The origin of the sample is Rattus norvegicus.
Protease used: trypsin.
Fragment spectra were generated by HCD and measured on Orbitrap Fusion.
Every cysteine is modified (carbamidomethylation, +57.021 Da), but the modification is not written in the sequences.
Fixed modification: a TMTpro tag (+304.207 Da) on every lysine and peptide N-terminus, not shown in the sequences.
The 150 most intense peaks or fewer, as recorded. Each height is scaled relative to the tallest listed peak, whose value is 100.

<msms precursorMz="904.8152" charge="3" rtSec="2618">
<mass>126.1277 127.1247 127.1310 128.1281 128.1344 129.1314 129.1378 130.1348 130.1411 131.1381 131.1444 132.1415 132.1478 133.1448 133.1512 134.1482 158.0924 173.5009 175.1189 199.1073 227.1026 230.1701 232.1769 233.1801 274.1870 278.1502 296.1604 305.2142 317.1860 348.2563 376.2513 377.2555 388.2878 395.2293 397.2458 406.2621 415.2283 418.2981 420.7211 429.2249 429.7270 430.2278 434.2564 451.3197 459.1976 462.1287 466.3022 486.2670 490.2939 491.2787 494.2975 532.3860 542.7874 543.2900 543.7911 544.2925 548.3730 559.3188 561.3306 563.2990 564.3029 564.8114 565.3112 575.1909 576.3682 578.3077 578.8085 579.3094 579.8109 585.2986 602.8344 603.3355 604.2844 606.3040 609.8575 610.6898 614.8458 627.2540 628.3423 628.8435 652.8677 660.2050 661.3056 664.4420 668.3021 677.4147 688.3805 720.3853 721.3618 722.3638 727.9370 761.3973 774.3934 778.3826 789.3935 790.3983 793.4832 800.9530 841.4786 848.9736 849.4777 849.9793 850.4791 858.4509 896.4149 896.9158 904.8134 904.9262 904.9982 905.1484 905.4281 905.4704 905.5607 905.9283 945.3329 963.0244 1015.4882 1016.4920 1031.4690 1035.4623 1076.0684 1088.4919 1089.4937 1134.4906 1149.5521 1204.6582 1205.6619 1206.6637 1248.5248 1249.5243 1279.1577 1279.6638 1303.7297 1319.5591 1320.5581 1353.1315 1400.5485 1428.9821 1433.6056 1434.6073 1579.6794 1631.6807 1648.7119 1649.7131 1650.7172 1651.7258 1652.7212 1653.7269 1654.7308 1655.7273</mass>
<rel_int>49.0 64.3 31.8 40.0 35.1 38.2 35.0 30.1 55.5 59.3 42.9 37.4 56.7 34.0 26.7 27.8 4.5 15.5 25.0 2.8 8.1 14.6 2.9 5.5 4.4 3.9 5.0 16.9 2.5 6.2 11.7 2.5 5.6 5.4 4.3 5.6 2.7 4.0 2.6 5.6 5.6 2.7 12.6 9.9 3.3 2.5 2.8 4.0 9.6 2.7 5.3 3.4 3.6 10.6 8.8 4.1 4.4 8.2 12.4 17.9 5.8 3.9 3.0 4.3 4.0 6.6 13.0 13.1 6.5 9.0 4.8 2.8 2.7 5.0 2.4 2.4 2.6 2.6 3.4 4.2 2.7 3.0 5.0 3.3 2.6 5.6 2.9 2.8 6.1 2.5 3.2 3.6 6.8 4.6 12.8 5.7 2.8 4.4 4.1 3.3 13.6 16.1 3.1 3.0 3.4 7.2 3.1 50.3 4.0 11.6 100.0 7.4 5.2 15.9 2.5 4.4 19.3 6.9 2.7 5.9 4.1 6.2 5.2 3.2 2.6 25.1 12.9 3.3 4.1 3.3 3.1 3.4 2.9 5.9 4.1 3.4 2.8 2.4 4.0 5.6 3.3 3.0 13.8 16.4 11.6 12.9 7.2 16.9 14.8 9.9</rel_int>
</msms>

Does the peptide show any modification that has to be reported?
No, nothing to report.

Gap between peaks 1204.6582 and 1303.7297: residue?
For a gap of 99.0715, the match is valine (V), with residue mass 99.0684.

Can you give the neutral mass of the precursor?
2711.424 Da, obtained as 3 × (m/z − 1.00728).

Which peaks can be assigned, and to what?
mz,ion
451.3197,y1
664.4420,y3
793.4832,y4
397.2458,y4²⁺
1204.6582,y8
602.8344,y8²⁺
1303.7297,y9
800.9530,y12²⁺
849.4777,y13²⁺
434.2564,b1
563.2990,b2
789.3935,b4
1015.4882,b6
406.2621,a1
761.3973,a4
904.8134,parent³⁺
278.1502,int(PPT-H2O)
296.1604,int(PPT)
395.2293,int(PPTV)
494.2975,int(PPTVV)
305.2142,intact tag
126.1277,reporter ion
127.1247,reporter ion
127.1310,reporter ion
128.1281,reporter ion
128.1344,reporter ion
129.1314,reporter ion
129.1378,reporter ion
130.1348,reporter ion
130.1411,reporter ion
131.1381,reporter ion
131.1444,reporter ion
132.1415,reporter ion
132.1478,reporter ion
133.1448,reporter ion
133.1512,reporter ion
134.1482,reporter ion
564.3029,b2 M+1
565.3112,b2 M+2
603.3355,y8²⁺ M+1
790.3983,b4 M+1
849.9793,y13²⁺ M+1
850.4791,y13²⁺ M+2
1016.4920,b6 M+1
1205.6619,y8 M+1
1206.6637,y8 M+2

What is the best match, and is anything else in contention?
EEPEPEPPTVVPQADEGRK [99%]

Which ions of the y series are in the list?
y1, y3, y4, y8, y9, y12 and y13.

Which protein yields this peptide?
Nonsense-mediated mRNA decay factor (Smg5, E9PU03), residues 430 to 448.

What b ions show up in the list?
b1, b2, b4 and b6.